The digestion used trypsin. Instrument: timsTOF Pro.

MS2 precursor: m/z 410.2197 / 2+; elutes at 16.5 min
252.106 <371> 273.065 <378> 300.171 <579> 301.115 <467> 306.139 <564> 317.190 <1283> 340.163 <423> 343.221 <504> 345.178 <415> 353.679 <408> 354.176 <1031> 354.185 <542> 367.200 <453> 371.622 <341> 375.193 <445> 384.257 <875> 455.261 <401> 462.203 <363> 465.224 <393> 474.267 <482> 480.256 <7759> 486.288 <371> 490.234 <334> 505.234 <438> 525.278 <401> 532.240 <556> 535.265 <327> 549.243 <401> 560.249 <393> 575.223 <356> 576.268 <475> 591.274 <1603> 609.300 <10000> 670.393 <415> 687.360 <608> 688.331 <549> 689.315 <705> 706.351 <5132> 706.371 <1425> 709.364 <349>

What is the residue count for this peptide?
Number of residues: 7.

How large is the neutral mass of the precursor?
A neutral mass of 818.425 Da follows from (m/z − 1.00728) × 2.

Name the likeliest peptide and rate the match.
IPEYAAR, very strong

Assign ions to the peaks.
317.19 is y3 | 353.68 is y6²⁺ | 480.26 is y4 | 532.24 is int(PEYAA) | 609.30 is y5 | 706.35 is y6